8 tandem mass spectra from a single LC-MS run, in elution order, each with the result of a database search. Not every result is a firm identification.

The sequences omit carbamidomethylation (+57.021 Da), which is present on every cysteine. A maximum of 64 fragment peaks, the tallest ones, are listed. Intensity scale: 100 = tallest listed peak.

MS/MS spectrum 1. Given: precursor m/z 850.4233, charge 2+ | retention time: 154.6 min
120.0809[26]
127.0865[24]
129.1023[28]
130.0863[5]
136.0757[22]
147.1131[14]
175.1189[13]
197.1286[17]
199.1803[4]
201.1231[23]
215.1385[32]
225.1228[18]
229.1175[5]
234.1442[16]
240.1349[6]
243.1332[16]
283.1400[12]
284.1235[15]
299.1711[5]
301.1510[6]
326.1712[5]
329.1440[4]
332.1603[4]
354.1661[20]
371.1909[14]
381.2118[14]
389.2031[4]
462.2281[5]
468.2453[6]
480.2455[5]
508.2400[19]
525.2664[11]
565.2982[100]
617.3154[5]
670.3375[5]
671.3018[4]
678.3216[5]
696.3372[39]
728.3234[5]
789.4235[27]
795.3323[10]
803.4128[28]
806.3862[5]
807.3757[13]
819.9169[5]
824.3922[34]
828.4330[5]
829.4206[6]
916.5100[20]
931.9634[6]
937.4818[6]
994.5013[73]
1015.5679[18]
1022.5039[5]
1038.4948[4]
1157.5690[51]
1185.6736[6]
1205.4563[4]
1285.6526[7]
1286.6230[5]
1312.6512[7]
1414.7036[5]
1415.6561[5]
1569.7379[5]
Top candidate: ELEK[+43.0058]YGIQMPSFSK
Estimated confidence: low
Competing matches: [+43.0058]-ELEKYGIQMPSFSK - low
Localization is not certain.
From protein: Ras GTPase-activating-like protein IQGAP2 (IQGAP2, Q13576)
Interpreted peaks (first sequence):
120.0809[26] immonium F
127.0865[24] ?
129.1023[28] y1-18
130.0863[5] y1-17
136.0757[22] immonium Y
147.1131[14] y1
175.1189[13] ?
197.1286[17] ?
199.1803[4] ?
201.1231[23] ?
215.1385[32] a2
225.1228[18] b2-18
229.1175[5] ?
234.1442[16] y2
240.1349[6] ?
243.1332[16] b2
283.1400[12] int. EK[+43.0058]-18
284.1235[15] ?
299.1711[5] int. GIQ
301.1510[6] int. EK[+43.0058]
326.1712[5] ?
329.1440[4] ?
332.1603[4] int. PSF
354.1661[20] b3-18
371.1909[14] ?
381.2118[14] y3
389.2031[4] ?
462.2281[5] ?
468.2453[6] y4
480.2455[5] ?
508.2400[19] ?
525.2664[11] b4-18
565.2982[100] y5
617.3154[5] ?
670.3375[5] ?
671.3018[4] ?
678.3216[5] y6-18
696.3372[39] y6
728.3234[5] ?
789.4235[27] ?
795.3323[10] ?
803.4128[28] ?
806.3862[5] y7-18
807.3757[13] y7-17
819.9169[5] ?
824.3922[34] y7
828.4330[5] ?
829.4206[6] ?
916.5100[20] ?
931.9634[6] ?
937.4818[6] y8
994.5013[73] y9
1015.5679[18] ?
1022.5039[5] ?
1038.4948[4] ?
1157.5690[51] y10
1185.6736[6] ?
1205.4563[4] ?
1285.6526[7] ?
1286.6230[5] ?
1312.6512[7] ?
1414.7036[5] ?
1415.6561[5] ?
1569.7379[5] ?

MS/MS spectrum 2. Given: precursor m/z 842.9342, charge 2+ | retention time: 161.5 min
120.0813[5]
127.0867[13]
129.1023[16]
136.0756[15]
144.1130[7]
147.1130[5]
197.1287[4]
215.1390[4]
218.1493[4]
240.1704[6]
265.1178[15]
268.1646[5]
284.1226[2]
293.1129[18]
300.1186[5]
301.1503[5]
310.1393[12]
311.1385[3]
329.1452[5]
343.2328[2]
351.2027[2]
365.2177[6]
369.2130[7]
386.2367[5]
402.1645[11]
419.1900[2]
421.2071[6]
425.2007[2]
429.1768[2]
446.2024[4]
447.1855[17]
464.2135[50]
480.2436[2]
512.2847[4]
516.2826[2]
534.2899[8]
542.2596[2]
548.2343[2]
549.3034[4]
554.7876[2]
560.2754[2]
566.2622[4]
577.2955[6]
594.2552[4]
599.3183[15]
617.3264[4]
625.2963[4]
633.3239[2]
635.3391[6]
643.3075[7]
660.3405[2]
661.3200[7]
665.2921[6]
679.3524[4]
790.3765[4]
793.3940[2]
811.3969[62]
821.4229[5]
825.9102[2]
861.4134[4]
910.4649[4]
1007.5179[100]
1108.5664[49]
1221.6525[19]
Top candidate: [+43.0058]-YEKLTPVPDSFFAK
Estimated confidence: low
Competing matches: YEK[+43.0058]LTPVPDSFFAK - low
Localization is not certain.
From protein: Pre-mRNA-processing factor 6 (PRPF6, O94906)
Interpreted peaks (first sequence):
120.0813[5] immonium F
127.0867[13] ?
129.1023[16] y1-18
136.0756[15] immonium Y
144.1130[7] ?
147.1130[5] y1
197.1287[4] int. PV
215.1390[4] int. LT
218.1493[4] y2
240.1704[6] ?
265.1178[15] ?
268.1646[5] ?
284.1226[2] ?
293.1129[18] ?
300.1186[5] int. PDS
301.1503[5] ?
310.1393[12] ?
311.1385[3] ?
329.1452[5] ?
343.2328[2] int. KLT
351.2027[2] ?
365.2177[6] y3
369.2130[7] ?
386.2367[5] ?
402.1645[11] ?
419.1900[2] ?
421.2071[6] ?
425.2007[2] ?
429.1768[2] ?
446.2024[4] b3-18
447.1855[17] b3-17
464.2135[50] b3
480.2436[2] ?
512.2847[4] y4
516.2826[2] ?
534.2899[8] ?
542.2596[2] ?
548.2343[2] ?
549.3034[4] a4
554.7876[2] y10^2+
560.2754[2] b4-17
566.2622[4] ?
577.2955[6] b4
594.2552[4] int. PDSFF
599.3183[15] y5
617.3264[4] ?
625.2963[4] ?
633.3239[2] ?
635.3391[6] ?
643.3075[7] int. PVPDSF
660.3405[2] b5-18
661.3200[7] b5-17
665.2921[6] int. PDSFFA
679.3524[4] ?
790.3765[4] ?
793.3940[2] y7-18
811.3969[62] y7
821.4229[5] ?
825.9102[2] ?
861.4134[4] ?
910.4649[4] y8
1007.5179[100] y9
1108.5664[49] y10
1221.6525[19] y11

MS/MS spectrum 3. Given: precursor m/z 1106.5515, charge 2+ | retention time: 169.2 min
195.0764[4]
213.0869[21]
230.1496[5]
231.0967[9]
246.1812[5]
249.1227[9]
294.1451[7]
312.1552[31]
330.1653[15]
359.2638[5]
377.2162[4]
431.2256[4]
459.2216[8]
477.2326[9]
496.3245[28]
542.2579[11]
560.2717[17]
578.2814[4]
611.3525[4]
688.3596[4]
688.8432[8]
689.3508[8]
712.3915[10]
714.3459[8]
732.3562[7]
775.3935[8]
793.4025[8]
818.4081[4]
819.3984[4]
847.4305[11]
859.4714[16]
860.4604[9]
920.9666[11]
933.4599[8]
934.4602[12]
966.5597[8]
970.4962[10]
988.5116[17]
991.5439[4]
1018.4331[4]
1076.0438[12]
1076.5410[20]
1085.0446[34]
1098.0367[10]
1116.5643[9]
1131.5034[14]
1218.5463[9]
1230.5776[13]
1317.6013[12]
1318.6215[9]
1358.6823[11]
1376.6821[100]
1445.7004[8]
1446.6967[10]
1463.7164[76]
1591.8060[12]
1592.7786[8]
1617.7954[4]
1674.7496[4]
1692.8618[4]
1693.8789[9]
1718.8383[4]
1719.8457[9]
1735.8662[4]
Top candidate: ETVFTK[+43.0058]SPYQEFTDHLVK
Estimated confidence: very high
Competing matches: -
Precursor error: +1.6 ppm | From protein: Small ribosomal subunit protein uS5 (RPS2, P15880)
Interpreted peaks:
195.0764[4] ?
213.0869[21] b2-18
230.1496[5] ?
231.0967[9] b2
246.1812[5] y2
249.1227[9] int. FT
294.1451[7] ?
312.1552[31] b3-18
330.1653[15] b3
359.2638[5] y3
377.2162[4] ?
431.2256[4] ?
459.2216[8] b4-18
477.2326[9] b4
496.3245[28] y4
542.2579[11] ?
560.2717[17] b5-18
578.2814[4] b5
611.3525[4] y5
688.3596[4] ?
688.8432[8] y11^2+
689.3508[8] y11^2+ M+1
712.3915[10] y6
714.3459[8] ?
732.3562[7] y12^2+
775.3935[8] ?
793.4025[8] ?
818.4081[4] b7-18
819.3984[4] b7-17
847.4305[11] ?
859.4714[16] y7
860.4604[9] ?
920.9666[11] ?
933.4599[8] b8
934.4602[12] ?
966.5597[8] ?
970.4962[10] y8-18
988.5116[17] y8
991.5439[4] ?
1018.4331[4] ?
1076.0438[12] ?
1076.5410[20] ?
1085.0446[34] ?
1098.0367[10] precursor-17^2+
1116.5643[9] y9
1131.5034[14] ?
1218.5463[9] ?
1230.5776[13] ?
1317.6013[12] ?
1318.6215[9] ?
1358.6823[11] y11-18
1376.6821[100] y11
1445.7004[8] y12-18
1446.6967[10] y12-17
1463.7164[76] y12
1591.8060[12] ?
1592.7786[8] ?
1617.7954[4] y13-17
1674.7496[4] ?
1692.8618[4] ?
1693.8789[9] ?
1718.8383[4] y14-17
1719.8457[9] ?
1735.8662[4] y14

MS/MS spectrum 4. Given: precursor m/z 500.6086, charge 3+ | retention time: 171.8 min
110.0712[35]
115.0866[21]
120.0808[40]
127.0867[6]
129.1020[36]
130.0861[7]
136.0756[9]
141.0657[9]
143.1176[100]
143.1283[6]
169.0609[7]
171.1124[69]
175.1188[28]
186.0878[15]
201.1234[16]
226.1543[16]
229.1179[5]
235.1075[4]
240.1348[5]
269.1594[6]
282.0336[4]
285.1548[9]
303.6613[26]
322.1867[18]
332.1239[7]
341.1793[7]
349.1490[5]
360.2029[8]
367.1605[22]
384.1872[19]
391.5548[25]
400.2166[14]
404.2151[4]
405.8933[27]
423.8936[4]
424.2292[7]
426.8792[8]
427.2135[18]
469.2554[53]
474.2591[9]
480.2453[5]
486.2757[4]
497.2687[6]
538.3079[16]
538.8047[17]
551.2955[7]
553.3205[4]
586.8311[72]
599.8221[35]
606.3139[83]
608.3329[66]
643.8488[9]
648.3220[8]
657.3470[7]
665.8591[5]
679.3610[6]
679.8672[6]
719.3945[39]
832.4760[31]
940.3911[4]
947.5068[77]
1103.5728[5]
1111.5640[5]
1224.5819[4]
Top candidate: [+43.0058]-VANPKDIIHFFR
Estimated confidence: very high
Competing matches: -
Precursor error: -0.3 ppm | From protein: Double-strand break repair protein MRE11 (MRE11, P49959)
Interpreted peaks:
110.0712[35] immonium H
115.0866[21] a1
120.0808[40] immonium F
127.0867[6] ?
129.1020[36] ?
130.0861[7] ?
136.0756[9] ?
141.0657[9] ?
143.1176[100] ?
143.1283[6] ?
169.0609[7] ?
171.1124[69] ?
175.1188[28] y1
186.0878[15] int. AN
201.1234[16] int. DI-28
226.1543[16] int. PK
229.1179[5] int. DI
235.1075[4] ?
240.1348[5] ?
269.1594[6] ?
282.0336[4] ?
285.1548[9] ?
303.6613[26] y4^2+
322.1867[18] y2
332.1239[7] ?
341.1793[7] int. PKD
349.1490[5] ?
360.2029[8] y5^2+
367.1605[22] ?
384.1872[19] ?
391.5548[25] y9^3+
400.2166[14] ?
404.2151[4] ?
405.8933[27] ?
423.8936[4] ?
424.2292[7] ?
426.8792[8] ?
427.2135[18] ?
469.2554[53] y3
474.2591[9] y7^2+
480.2453[5] ?
486.2757[4] ?
497.2687[6] ?
538.3079[16] y8^2+
538.8047[17] y8^2+ M+1
551.2955[7] ?
553.3205[4] ?
586.8311[72] y9^2+
599.8221[35] ?
606.3139[83] y4
608.3329[66] ?
643.8488[9] y10^2+
648.3220[8] ?
657.3470[7] ?
665.8591[5] ?
679.3610[6] ?
679.8672[6] ?
719.3945[39] y5
832.4760[31] y6
940.3911[4] ?
947.5068[77] y7
1103.5728[5] ?
1111.5640[5] ?
1224.5819[4] ?

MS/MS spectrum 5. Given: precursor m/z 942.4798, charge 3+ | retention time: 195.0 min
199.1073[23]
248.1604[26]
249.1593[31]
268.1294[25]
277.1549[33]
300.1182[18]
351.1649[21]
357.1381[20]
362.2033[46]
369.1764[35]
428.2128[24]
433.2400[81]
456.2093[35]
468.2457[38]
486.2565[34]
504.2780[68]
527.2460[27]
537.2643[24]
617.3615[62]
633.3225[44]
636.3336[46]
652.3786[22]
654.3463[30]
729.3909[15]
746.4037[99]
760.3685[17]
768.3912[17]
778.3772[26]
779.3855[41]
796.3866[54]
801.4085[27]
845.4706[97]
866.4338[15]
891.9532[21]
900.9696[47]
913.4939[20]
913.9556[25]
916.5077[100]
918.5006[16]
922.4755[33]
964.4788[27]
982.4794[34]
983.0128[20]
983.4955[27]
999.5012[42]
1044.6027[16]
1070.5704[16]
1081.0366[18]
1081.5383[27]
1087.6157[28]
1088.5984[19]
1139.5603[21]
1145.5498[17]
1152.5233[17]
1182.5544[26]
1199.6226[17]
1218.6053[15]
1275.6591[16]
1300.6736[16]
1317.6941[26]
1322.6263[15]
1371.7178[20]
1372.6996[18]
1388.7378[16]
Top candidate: SVPTSTVFYPSDGVATEK[+43.0058]AVELAANTK
Estimated confidence: moderate
Competing matches: [+43.0058]-SVPTSTVFYPSDGVATEKAVELAANTK - very low
Localization is not certain.
From protein: Transketolase (TKT, P29401)
Interpreted peaks (first sequence):
199.1073[23] int. PT
248.1604[26] y2
249.1593[31] ?
268.1294[25] ?
277.1549[33] ?
300.1182[18] int. PSD
351.1649[21] ?
357.1381[20] int. PSDG
362.2033[46] y3
369.1764[35] ?
428.2128[24] ?
433.2400[81] y4
456.2093[35] int. PSDGV
468.2457[38] ?
486.2565[34] int. PTSTV
504.2780[68] y5
527.2460[27] int. PSDGVA
537.2643[24] ?
617.3615[62] y6
633.3225[44] int. PTSTVF
636.3336[46] ?
652.3786[22] ?
654.3463[30] b7-18
729.3909[15] ?
746.4037[99] y7
760.3685[17] ?
768.3912[17] ?
778.3772[26] ?
779.3855[41] ?
796.3866[54] ?
801.4085[27] b8-18
845.4706[97] y8
866.4338[15] ?
891.9532[21] ?
900.9696[47] ?
913.4939[20] ?
913.9556[25] y18-17^2+
916.5077[100] y9
918.5006[16] ?
922.4755[33] y18^2+
964.4788[27] b9-18
982.4794[34] b9
983.0128[20] ?
983.4955[27] ?
999.5012[42] ?
1044.6027[16] ?
1070.5704[16] ?
1081.0366[18] ?
1081.5383[27] ?
1087.6157[28] y10
1088.5984[19] ?
1139.5603[21] ?
1145.5498[17] ?
1152.5233[17] ?
1182.5544[26] ?
1199.6226[17] y11-17
1218.6053[15] ?
1275.6591[16] ?
1300.6736[16] y12-17
1317.6941[26] y12
1322.6263[15] ?
1371.7178[20] y13-17
1372.6996[18] ?
1388.7378[16] y13

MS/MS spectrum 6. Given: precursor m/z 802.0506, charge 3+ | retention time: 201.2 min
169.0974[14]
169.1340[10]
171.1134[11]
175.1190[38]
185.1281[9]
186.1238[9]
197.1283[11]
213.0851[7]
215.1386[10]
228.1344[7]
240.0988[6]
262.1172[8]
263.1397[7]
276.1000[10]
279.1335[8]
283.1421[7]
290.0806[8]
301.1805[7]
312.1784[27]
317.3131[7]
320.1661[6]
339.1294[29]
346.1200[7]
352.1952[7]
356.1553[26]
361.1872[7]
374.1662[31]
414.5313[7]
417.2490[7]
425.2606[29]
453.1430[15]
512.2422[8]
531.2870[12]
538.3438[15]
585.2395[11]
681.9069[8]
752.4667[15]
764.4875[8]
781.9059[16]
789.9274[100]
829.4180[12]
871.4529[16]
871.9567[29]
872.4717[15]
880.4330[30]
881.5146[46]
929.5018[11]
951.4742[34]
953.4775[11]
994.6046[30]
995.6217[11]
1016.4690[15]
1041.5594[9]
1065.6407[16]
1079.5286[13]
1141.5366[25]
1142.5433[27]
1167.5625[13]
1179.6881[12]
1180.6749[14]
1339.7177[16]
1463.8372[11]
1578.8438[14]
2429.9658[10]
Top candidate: [+43.0058]-DSKCEYPAACNALETLLIHR
Estimated confidence: very high
Competing matches: -
Precursor error: -0.5 ppm | From protein: Delta-1-pyrroline-5-carboxylate synthase (ALDH18A1, P54886)
Interpreted peaks:
169.0974[14] int. PA
169.1340[10] ?
171.1134[11] ?
175.1190[38] y1
185.1281[9] int. AL
186.1238[9] ?
197.1283[11] int. TL-18
213.0851[7] ?
215.1386[10] int. TL
228.1344[7] ?
240.0988[6] ?
262.1172[8] ?
263.1397[7] ?
276.1000[10] ?
279.1335[8] ?
283.1421[7] ?
290.0806[8] int. CE
301.1805[7] ?
312.1784[27] y2
317.3131[7] ?
320.1661[6] ?
339.1294[29] ?
346.1200[7] int. ACN
352.1952[7] ?
356.1553[26] b3-18
361.1872[7] ?
374.1662[31] b3
414.5313[7] ?
417.2490[7] ?
425.2606[29] y3
453.1430[15] int. CEY
512.2422[8] ?
531.2870[12] ?
538.3438[15] y4
585.2395[11] ?
681.9069[8] ?
752.4667[15] y6
764.4875[8] ?
781.9059[16] ?
789.9274[100] y14^2+
829.4180[12] ?
871.4529[16] y15^2+
871.9567[29] y15^2+ M+1
872.4717[15] ?
880.4330[30] ?
881.5146[46] y7
929.5018[11] ?
951.4742[34] ?
953.4775[11] ?
994.6046[30] y8
995.6217[11] ?
1016.4690[15] ?
1041.5594[9] ?
1065.6407[16] y9
1079.5286[13] ?
1141.5366[25] ?
1142.5433[27] ?
1167.5625[13] ?
1179.6881[12] y10
1180.6749[14] ?
1339.7177[16] y11
1463.8372[11] ?
1578.8438[14] y14
2429.9658[10] ?

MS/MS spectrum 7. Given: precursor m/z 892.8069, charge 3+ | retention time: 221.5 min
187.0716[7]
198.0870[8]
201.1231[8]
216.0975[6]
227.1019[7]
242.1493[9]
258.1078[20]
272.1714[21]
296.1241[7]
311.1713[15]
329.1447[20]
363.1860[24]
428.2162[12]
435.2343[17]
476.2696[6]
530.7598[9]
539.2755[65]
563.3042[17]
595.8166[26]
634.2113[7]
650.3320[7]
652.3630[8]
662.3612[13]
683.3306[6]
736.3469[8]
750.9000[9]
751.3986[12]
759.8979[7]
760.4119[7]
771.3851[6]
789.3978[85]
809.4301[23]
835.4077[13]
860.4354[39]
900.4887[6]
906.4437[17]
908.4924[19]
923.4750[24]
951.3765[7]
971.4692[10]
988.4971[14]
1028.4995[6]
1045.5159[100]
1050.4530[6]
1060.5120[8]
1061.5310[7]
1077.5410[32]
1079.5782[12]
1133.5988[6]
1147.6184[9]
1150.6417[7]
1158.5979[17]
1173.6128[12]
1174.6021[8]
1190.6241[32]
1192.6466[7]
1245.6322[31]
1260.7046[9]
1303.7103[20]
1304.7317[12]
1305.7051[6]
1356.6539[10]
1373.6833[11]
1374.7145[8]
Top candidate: DAAAVGNHVAK[+43.0058]LLQSIGQAPESISEK
Estimated confidence: very high
Competing matches: -
Precursor error: +4.1 ppm | From protein: NEDD8-activating enzyme E1 regulatory subunit (NAE1, Q13564)
Interpreted peaks:
187.0716[7] b2
198.0870[8] int. QS-18
201.1231[8] int. SI
216.0975[6] int. QS
227.1019[7] int. PE
242.1493[9] int. LQ
258.1078[20] b3
272.1714[21] ?
296.1241[7] ?
311.1713[15] ?
329.1447[20] b4
363.1860[24] y3
428.2162[12] b5
435.2343[17] ?
476.2696[6] y4
530.7598[9] b11-17^2+
539.2755[65] b11^2+
563.3042[17] y5
595.8166[26] b12^2+
634.2113[7] ?
650.3320[7] ?
652.3630[8] b13^2+
662.3612[13] ?
683.3306[6] ?
736.3469[8] ?
750.9000[9] b15-18^2+
751.3986[12] b15-17^2+
759.8979[7] b15^2+
760.4119[7] ?
771.3851[6] y7-18
789.3978[85] y7
809.4301[23] ?
835.4077[13] b9
860.4354[39] y8
900.4887[6] ?
906.4437[17] b10
908.4924[19] ?
923.4750[24] ?
951.3765[7] ?
971.4692[10] y9-17
988.4971[14] y9
1028.4995[6] y10-17
1045.5159[100] y10
1050.4530[6] ?
1060.5120[8] b11-17
1061.5310[7] ?
1077.5410[32] b11
1079.5782[12] ?
1133.5988[6] ?
1147.6184[9] ?
1150.6417[7] ?
1158.5979[17] y11
1173.6128[12] b12-17
1174.6021[8] ?
1190.6241[32] b12
1192.6466[7] ?
1245.6322[31] y12
1260.7046[9] ?
1303.7103[20] b13
1304.7317[12] ?
1305.7051[6] ?
1356.6539[10] y13-17
1373.6833[11] y13
1374.7145[8] ?

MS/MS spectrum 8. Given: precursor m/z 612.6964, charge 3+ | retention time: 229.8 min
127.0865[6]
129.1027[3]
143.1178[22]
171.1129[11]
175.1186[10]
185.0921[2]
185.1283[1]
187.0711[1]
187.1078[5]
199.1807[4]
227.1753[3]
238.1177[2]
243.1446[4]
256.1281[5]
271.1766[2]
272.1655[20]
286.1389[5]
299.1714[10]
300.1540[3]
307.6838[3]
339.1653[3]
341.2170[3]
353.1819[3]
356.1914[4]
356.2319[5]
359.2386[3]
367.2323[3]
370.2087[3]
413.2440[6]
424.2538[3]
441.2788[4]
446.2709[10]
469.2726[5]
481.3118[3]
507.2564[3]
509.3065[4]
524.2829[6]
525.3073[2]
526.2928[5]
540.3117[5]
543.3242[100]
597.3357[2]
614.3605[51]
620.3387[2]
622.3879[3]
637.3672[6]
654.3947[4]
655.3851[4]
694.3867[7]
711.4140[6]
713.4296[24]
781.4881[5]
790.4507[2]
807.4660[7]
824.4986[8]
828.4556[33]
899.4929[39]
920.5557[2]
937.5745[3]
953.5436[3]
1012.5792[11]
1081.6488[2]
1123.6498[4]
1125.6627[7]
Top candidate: GIQGLAK[+43.0058]LIADVAPSAIR
Estimated confidence: very high
Competing matches: -
Precursor error: +2.4 ppm | From protein: Flap endonuclease 1 (FEN1, P39748)
Interpreted peaks:
127.0865[6] ?
129.1027[3] ?
143.1178[22] a2
171.1129[11] b2
175.1186[10] y1
185.0921[2] int. PS
185.1283[1] int. LA
187.0711[1] int. AD
187.1078[5] ?
199.1807[4] int. LI-28
227.1753[3] int. LI
238.1177[2] int. APS-18
243.1446[4] int. AK[+43.0058]
256.1281[5] int. APS
271.1766[2] a3
272.1655[20] y5^2+
286.1389[5] int. ADV
299.1714[10] b3
300.1540[3] int. IAD
307.6838[3] y6^2+
339.1653[3] b4-17
341.2170[3] ?
353.1819[3] ?
356.1914[4] b4
356.2319[5] ?
359.2386[3] y3
367.2323[3] ?
370.2087[3] int. QGLA
413.2440[6] ?
424.2538[3] ?
441.2788[4] a5
446.2709[10] y4
469.2726[5] b5
481.3118[3] ?
507.2564[3] ?
509.3065[4] ?
524.2829[6] ?
525.3073[2] y5-18
526.2928[5] y5-17
540.3117[5] b6
543.3242[100] y5
597.3357[2] y6-17
614.3605[51] y6
620.3387[2] ?
622.3879[3] ?
637.3672[6] ?
654.3947[4] ?
655.3851[4] ?
694.3867[7] b7-17
711.4140[6] b7
713.4296[24] y7
781.4881[5] ?
790.4507[2] ?
807.4660[7] b8-17
824.4986[8] b8
828.4556[33] y8
899.4929[39] y9
920.5557[2] b9-17
937.5745[3] b9
953.5436[3] ?
1012.5792[11] y10
1081.6488[2] ?
1123.6498[4] b11
1125.6627[7] y11

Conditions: In terms of species, the sample is from Homo sapiens. Sample details: strain: LoVo. Digested with trypsin. Spectra were acquired by HCD fragmentation.